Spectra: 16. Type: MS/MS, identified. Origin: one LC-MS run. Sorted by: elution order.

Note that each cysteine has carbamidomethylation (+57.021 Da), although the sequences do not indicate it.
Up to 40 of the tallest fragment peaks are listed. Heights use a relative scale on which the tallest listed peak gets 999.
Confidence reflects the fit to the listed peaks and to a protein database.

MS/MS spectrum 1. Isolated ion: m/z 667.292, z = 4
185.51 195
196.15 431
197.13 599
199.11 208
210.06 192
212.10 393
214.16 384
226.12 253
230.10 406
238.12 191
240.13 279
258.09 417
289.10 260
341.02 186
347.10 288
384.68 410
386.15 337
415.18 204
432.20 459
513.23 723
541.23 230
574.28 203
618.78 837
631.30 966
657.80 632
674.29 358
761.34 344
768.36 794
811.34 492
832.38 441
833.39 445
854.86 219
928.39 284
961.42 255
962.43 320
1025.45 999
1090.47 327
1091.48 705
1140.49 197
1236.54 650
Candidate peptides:
- VGPTCADEKSPCQPNPCHGAAPCR | 90%
Formula: C106H168N36O37S4
Taxon: Homo sapiens
Residues whose order the peaks leave open: V1-K9, P11-Q13, P14-N15, P22-R24
Assigned peaks: y9 (1025.45), y6 (631.30), y11^2 (618.78), y7 (768.36), y9^2 (513.23), y11 (1236.54), y14^2 (811.34), y3 (432.20), int(PC) (258.09), y7^2 (384.68), int(PC-28) (230.10), int(PN) (212.10), y12-17^2 (674.29), int(PCQ) (386.15), int(CAD) (347.10), y8 (928.39), int(AAP) (240.13), int(CQ) (289.10), int(QP) (226.12), y14^3 (541.23), y15^2 (854.86), int(PT) (199.11), y3-17 (415.18), y5 (574.28)

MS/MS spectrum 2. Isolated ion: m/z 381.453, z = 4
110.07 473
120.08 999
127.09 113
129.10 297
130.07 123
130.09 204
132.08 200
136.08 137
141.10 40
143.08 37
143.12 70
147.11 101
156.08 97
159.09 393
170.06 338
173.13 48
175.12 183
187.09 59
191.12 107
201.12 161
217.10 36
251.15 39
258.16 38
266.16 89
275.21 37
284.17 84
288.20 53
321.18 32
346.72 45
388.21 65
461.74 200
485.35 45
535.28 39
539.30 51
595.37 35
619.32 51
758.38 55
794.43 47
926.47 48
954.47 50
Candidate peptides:
- VWCGPRPCLLHK | 90%
Formula: C68H107N21O15S2
Taxon: Homo sapiens
Residues whose order the peaks leave open: V1-W2, G4-L10
Assigned peaks: imm H (110.07), imm W (159.09), y1-18 (129.10), y1-17 (130.09), y1 (147.11), y2-18 (266.16), y2 (284.17), y9^2 (539.30), y10^2 (619.32), a2 (258.16)

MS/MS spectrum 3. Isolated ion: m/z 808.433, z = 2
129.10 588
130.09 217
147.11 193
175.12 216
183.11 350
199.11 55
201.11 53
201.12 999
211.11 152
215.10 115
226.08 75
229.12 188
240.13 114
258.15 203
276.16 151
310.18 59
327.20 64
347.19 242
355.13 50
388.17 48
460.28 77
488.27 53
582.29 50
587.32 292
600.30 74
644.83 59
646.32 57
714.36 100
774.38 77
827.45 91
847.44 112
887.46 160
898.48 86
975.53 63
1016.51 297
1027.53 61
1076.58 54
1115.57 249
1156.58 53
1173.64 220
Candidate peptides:
- EVVDPTKCNLLAEK | 99%
Formula: C69H118N18O24S
Taxon: Bos taurus
Residues whose order the peaks leave open: E1-V2, C8-L10
Assigned peaks: a2 (201.12), y1-18 (129.10), y10^2 (587.32), y3 (347.19), y10 (1173.64), y1-17 (130.09), y2-18 (258.15), y1 (147.11), b2 (229.12), b2-18 (211.11), y2 (276.16), int(VD) (215.10), y7 (847.44), int(PTKCNL) (714.36), y4 (460.28), int(PTK) (327.20), y8 (975.53), b3-18 (310.18), y11^2 (644.83), int(PT) (199.11), y9 (1076.58), y8^2 (488.27), b10 (1156.58), int(CNL) (388.17)

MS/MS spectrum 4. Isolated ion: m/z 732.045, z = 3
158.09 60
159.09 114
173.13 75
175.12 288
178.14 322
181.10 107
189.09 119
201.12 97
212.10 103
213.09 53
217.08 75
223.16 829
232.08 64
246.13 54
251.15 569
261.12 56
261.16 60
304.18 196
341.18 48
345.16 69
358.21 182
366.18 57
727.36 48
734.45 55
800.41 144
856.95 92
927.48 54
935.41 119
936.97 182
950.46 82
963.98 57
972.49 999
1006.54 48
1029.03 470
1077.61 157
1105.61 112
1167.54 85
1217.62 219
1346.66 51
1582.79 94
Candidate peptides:
- HLACLPREPGLCTWQSLR | 99%
Formula: C95H152N30O26S2
Taxon: Homo sapiens
Residues whose order the peaks leave open: P6-R7, P9-L11, C12-L17
Assigned peaks: y16^2 (972.49), a2 (223.16), b2 (251.15), y17^2 (1029.03), y1 (175.12), y10 (1217.62), b3-18 (304.18), y3-17 (358.21), y15^2 (936.97), y13^2 (800.41), imm W (159.09), int(SL) (201.12), y13-17 (1582.79), y14^2 (856.95), y7 (950.46), int(SL-28) (173.13), int(LAC) (345.16), int(AC) (232.08), y1-17 (158.09), y16-17^2 (963.98), y11 (1346.66)

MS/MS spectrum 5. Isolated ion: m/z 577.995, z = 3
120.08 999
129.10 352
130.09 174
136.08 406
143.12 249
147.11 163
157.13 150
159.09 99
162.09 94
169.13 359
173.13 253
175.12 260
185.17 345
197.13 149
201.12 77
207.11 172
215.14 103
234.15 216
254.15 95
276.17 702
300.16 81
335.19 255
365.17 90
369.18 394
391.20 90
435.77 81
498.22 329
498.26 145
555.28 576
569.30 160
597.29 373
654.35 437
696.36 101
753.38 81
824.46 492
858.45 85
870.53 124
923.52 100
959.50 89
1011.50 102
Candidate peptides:
- VLPVGDEVVGIVGYTSK | 99%
Formula: C79H130N18O25
Taxon: Homo sapiens
Residues whose order the peaks leave open: V1-V8, G10-I11
Assigned peaks: y5 (555.28), y8 (824.46), y6 (654.35), imm Y (136.08), int(PVGD) (369.18), int(PVGDEV) (597.29), y1-18 (129.10), a2 (185.17), int(PVGDE) (498.22), y3 (335.19), y2 (234.15), y1-17 (130.09), y1 (147.11), y4 (498.26), y9 (923.52), int(PVG) (254.15)

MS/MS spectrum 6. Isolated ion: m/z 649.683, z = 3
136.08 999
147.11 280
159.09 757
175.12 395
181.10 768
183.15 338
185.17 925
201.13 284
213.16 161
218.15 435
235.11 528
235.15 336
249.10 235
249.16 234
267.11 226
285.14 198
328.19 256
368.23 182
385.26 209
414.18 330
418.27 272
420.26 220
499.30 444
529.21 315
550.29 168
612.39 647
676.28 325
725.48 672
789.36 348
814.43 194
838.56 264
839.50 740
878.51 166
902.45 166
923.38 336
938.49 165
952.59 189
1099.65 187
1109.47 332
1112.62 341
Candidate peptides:
- GGPSDHEATAWILINPLR | 90%
Formula: C87H135N25O26
Taxon: Homo sapiens
Residues whose order the peaks leave open: G1-A10, P16-L17
Assigned peaks: imm W (159.09), y6 (725.48), y5 (612.39), y4 (499.30), y1 (175.12), b10 (923.38), b11 (1109.47), y7 (838.56), b6-18^2 (267.11), y3 (385.26), y3-17 (368.23)

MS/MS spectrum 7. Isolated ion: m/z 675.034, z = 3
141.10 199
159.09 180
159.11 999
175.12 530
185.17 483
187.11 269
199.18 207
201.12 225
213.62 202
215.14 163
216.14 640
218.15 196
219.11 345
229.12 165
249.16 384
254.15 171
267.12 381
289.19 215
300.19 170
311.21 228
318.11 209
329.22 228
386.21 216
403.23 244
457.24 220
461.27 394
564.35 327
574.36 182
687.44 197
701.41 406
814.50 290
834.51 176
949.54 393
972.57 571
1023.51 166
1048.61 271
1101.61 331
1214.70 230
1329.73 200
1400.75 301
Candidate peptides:
- SKIYMADLESALHYILR | 99%
Formula: C92H147N23O26S
Taxon: Homo sapiens
Residues whose order the peaks leave open: S1-K2, Y4-M5, S10-A11, Y14-L16
Assigned peaks: b2 (216.14), y8 (972.57), y1 (175.12), y5 (701.41), y9 (1101.61), y4 (564.35), y12 (1400.75), y6 (814.50), y10 (1214.70), b3 (329.22), b3-18 (311.21), int(MAD) (318.11), y11 (1329.73)

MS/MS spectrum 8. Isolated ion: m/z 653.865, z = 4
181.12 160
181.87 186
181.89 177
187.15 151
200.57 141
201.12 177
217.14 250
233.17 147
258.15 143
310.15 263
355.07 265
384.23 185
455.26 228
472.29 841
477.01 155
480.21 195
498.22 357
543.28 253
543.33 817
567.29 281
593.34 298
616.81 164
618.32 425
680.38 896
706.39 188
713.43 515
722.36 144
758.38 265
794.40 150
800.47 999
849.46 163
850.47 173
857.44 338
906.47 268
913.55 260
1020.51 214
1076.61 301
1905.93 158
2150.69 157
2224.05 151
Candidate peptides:
- TAHISGLPPSTDFIVYLSGLAPSIR | 90%
Formula: C120H190N30O35
Taxon: Homo sapiens
Residues whose order the peaks leave open: T1-H3, I4-G6, P8-V15, G19-L20, P22-R25
Assigned peaks: y8 (800.47), b7 (680.38), y4 (472.29), y5 (543.33), y7 (713.43), int(PPSTD) (498.22), y10 (1076.61), b6 (567.29), b3 (310.15), y9 (913.55), y4-17 (455.26), int(IS) (201.12), int(ISG) (258.15)

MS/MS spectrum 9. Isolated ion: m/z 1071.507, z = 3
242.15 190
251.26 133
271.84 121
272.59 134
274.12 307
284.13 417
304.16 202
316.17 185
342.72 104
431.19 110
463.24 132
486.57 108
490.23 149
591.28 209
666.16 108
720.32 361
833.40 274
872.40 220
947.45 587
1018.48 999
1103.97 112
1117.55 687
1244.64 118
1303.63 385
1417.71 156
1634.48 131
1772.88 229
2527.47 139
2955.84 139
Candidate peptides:
- ICPADPAFFSFINNSDLWVANIETGEER | 90%
Formula: C144H210N36O46S
Taxon: Homo sapiens
Residues whose order the peaks leave open: I1-C2, P3-F8, F9-L17, G25-E26, E27-R28
Assigned peaks: y9 (1018.48), y10 (1117.55), y8 (947.45), int(PAD) (284.13), y11 (1303.63), y6 (720.32), b2 (274.12), y7 (833.40), b8 (872.40), y5 (591.28), y2 (304.16), int(PAF) (316.17), y4 (490.23), int(PAFF) (463.24), int(DPAF) (431.19)

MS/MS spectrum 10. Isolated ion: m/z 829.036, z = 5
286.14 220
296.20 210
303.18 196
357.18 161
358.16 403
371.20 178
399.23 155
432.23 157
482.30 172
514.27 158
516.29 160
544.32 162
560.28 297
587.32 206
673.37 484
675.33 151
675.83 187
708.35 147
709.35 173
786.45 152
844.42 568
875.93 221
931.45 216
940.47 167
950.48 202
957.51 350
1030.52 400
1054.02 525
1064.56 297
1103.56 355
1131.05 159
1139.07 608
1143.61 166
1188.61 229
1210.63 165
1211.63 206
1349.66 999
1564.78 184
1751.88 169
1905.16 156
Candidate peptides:
- ILSVSPIQAEQELEDLVAVDLQWSKPTSENLGHGYFK | 90%
Formula: C187H290N46O60
Taxon: Homo sapiens
Residues whose order the peaks leave open: I1-L16, D20-Q22, S24-K25, P26-L31, G32-H33, G34-K37
Assigned peaks: y12 (1349.66), y20^2 (1139.07), y18^2 (1054.02), int(LED) (358.16), y19^2 (1103.56), y21^2 (1188.61), y15^2 (875.93), int(AVD) (286.14), y16-17^2 (931.45), b3-18 (296.20), y12^2 13C (675.83), y14 (1564.78), int(QEL) (371.20), b5-18 (482.30), int(DLQ) (357.18), y4 (514.27), int(DLVA) (399.23), y12^2 (675.33), y6 (708.35)

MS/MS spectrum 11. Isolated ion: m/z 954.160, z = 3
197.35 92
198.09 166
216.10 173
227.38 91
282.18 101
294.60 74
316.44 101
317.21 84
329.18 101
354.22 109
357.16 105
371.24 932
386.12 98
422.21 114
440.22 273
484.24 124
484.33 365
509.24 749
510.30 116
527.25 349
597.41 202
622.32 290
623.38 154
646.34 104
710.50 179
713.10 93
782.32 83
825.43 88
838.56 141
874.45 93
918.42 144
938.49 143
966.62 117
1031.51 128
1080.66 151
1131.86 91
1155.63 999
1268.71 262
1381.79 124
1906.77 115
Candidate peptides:
- ATFDPDTGLLMEIMNMNQQLLLPVR | 90%
Formula: C125H206N32O38S3
Taxon: Homo sapiens
Residues whose order the peaks leave open: A1-L9, M11-M16, P23-R25
Assigned peaks: y3 (371.24), y4 (484.33), y5 (597.41), y6 (710.50), y9 (1080.66), b9 (918.42), y7 (838.56), b10 (1031.51), int(PDTGL) (484.24), y8 (966.62), y3-17 (354.22)

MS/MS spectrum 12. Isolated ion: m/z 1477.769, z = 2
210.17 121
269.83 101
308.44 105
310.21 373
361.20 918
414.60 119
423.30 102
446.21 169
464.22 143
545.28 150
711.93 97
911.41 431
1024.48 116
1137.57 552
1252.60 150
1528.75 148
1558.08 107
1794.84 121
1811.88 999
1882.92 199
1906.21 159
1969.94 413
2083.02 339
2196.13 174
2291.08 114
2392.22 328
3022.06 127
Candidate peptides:
- VTASGFPVILSAPWYLDLISYGQDWR | 90%
Formula: C141H204N32O38
Taxon: Homo sapiens
Residues whose order the peaks leave open: V1-F6, P7-V8, P13-W14, Y15-L16, S20-D24, W25-R26
Assigned peaks: y14 (1811.88), y2 (361.20), y9 (1137.57), y7 (911.41), y16 (1969.94), int(PVI) (310.21), y17 (2083.02), y20 (2392.22), y15 (1882.92), y18 (2196.13), b6-18 (545.28), y10 (1252.60), y12 (1528.75), y14-17 (1794.84), y8 (1024.48), int(PVIL) (423.30)

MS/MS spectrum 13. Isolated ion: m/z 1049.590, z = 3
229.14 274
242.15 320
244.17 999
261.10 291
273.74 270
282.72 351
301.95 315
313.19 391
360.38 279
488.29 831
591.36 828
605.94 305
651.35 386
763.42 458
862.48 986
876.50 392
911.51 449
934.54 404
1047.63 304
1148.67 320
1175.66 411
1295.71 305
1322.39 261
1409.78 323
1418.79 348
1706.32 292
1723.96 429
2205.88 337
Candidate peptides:
- IQALNGPLRSNMIQTIFTTIGLLYPFPK | 90%
Formula: C147H236N36O38S
Taxon: Homo sapiens
Residues whose order the peaks leave open: I1-Q2, L4-M12, I13-T18, G21-L23, P25-F26, P27-K28
Assigned peaks: y2 (244.17), y4 (488.29), y8 (934.54), b3 (313.19), y5 (651.35), b2 (242.15), y10 (1148.67), b12 (1295.71), y9 (1047.63)

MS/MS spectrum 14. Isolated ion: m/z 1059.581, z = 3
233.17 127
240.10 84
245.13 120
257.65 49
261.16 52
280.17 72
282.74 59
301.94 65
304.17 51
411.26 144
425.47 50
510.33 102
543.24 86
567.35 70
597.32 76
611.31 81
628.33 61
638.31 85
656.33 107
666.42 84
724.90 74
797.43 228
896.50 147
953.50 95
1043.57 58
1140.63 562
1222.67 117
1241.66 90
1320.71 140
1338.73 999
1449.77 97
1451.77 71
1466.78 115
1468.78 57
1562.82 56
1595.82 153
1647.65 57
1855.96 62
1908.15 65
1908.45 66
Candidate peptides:
- GIGDEALPTVLVGVFIEQPTPFVSLFFQR | 99%
Formula: C151H230N34O41
Taxon: Homo sapiens
Residues whose order the peaks leave open: G1-A6, P8-V10, L11-G13, V14-I16, S24-L25, F26-R29
Assigned peaks: y11 (1338.73), y9 (1140.63), y6 (797.43), y13 (1595.82), y7 (896.50), int(LPTV) (411.26), y11-18 (1320.71), int(FI-28) (233.17), int(PF) (245.13), b13 (1222.67), y12 (1466.78), b7 (656.33), int(PTVLV) (510.33), y12-17 (1449.77), b10 (953.50), y10 (1241.66), b6 (543.24), b7-18 (638.31), y4 (597.32), y12-18^2 (724.90), int(PTVLVG) (567.35), a7 (628.33), y8 (1043.57), int(FI) (261.16), int(GVF) (304.17)

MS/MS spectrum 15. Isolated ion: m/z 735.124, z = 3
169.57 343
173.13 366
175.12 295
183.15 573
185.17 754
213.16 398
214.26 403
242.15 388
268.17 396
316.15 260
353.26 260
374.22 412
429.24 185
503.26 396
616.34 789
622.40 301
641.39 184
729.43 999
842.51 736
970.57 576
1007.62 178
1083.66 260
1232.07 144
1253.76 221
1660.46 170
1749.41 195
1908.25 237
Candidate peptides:
- IVLSLDVPIGLLQILLEQAR | 99%
Formula: C102H179N25O28
Taxon: Homo sapiens
Residues whose order the peaks leave open: I1-V2, L3-D6, V7-I9, Q18-A19
Assigned peaks: y6 (729.43), y5 (616.34), a2 (185.17), y7 (842.51), y8 (970.57), y3 (374.22), b2 (213.16), int(PIG) (268.17), y4 (503.26), int(LQ) (242.15), int(PIGLLQ) (622.40), y1 (175.12), y9 (1083.66), int(SLD) (316.15), y11 (1253.76), int(LSLD) (429.24), b6 (641.39), b10 (1007.62)

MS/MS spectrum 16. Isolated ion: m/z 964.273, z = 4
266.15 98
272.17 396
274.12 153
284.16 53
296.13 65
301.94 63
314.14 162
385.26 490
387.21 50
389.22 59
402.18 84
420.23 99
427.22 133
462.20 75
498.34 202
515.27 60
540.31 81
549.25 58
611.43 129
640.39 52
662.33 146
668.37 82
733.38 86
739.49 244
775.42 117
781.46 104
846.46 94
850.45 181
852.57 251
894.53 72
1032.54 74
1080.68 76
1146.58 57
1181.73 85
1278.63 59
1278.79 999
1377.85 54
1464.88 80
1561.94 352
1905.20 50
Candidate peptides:
- LCLQFLAWNFEALTQAEAWPSVPTDLLQLLLPR | 99%
Formula: C181H277N43O48S
Taxon: Homo sapiens
Residues whose order the peaks leave open: L1-C2, F10-W19, D25-L26, P32-R33
Assigned peaks: y11 (1278.79), y3 (385.26), y2 (272.17), y14 (1561.94), y7 (852.57), y6 (739.49), y4 (498.34), int(PTD) (314.14), b2 (274.12), b5 (662.33), int(PTDL) (427.22), y5 (611.43), b6 (775.42), int(PSV-18) (266.15), b7 (846.46), y10 (1181.73), int(CLQ) (402.18), int(PTDLLQ) (668.37), int(PTDLL) (540.31), y13 (1464.88), y9 (1080.68), int(NFEA) (462.20), b8 (1032.54), int(PTD-18) (296.13), b4 (515.27), int(LQF) (389.22), int(CLQF) (549.25), b9 (1146.58), y12 (1377.85), int(PSV) (284.16), b3 (387.21)

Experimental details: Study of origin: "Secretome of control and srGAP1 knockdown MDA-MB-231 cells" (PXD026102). Sample from Homo sapiens. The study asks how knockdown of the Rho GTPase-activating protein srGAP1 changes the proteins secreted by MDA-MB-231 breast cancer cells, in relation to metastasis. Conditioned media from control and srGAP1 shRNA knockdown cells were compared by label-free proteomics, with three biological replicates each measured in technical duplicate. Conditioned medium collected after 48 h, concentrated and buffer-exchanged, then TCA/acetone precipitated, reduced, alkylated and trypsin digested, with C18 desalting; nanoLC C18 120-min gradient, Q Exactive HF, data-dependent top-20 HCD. Sample details: strain: MDA-MB-231; material: conditioned medium (secretome); health: breast cancer; time: 48 h conditioning. Cleavage enzyme: trypsin. Data acquired on Q Exactive HF.